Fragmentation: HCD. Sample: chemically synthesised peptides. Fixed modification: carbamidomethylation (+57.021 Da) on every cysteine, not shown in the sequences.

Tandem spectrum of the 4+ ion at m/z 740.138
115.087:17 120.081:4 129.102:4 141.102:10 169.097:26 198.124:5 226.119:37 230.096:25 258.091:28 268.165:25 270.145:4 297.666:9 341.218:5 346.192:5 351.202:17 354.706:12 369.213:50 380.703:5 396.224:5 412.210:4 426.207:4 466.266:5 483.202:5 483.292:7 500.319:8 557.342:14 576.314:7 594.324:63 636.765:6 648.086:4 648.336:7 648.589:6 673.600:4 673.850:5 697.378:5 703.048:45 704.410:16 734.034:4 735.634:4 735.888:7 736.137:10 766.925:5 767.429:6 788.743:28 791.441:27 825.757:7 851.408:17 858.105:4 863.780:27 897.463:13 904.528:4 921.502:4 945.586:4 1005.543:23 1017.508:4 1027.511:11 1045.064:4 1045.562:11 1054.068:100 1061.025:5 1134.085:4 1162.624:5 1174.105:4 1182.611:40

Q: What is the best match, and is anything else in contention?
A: PAVTPQPCPPAATHSLGLGSNLSFGPGAKK
Estimated probability: 99%

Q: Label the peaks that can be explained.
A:
y22 2+	1054.068
b6	594.324
b4	369.213
y22 3+	703.048
y24 2+	1182.611
internal PQ	226.119
y24 3+	788.743
internal PC	258.091
y8	791.441
y26 3+	863.780
b2	169.097
internal PC-CO	230.096
b3	268.165
y21 2+	1005.543
b4-H2O	351.202
b8	851.408
y7	704.410
y6	557.342
y27 3+	897.463
b21 2+	1027.511
y22-NH3 2+	1045.562
parent-NH3 4+ isotope	736.137
a2	141.102
y5	500.319
b6-H2O	576.314
y5-NH3	483.292
parent-NH3 4+	735.888
y16 2+ isotope	767.429
internal PQ-CO	198.124
y8 2+	396.224
y12	1162.624
y16 2+	766.925
internal PQPC	483.202
b5	466.266
a4	341.218
y9	904.528
y22-H2O 2+	1045.064
y19 2+	921.502
F immonium	120.081
y1-H2O	129.102
parent-H2O 4+	735.634
y24-NH3 2+	1174.105
y23 2+	1134.085

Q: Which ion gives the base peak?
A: At m/z 1054.068 the ion is y22 2+, which denotes the last 22 residues (PPAATHSLGLGSNLSFGPGAKK), charge 2+.

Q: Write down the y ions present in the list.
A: y5, y6, y7, y8, y9, y12, y16, y19, y21, y22, y23, y24, y26 and y27.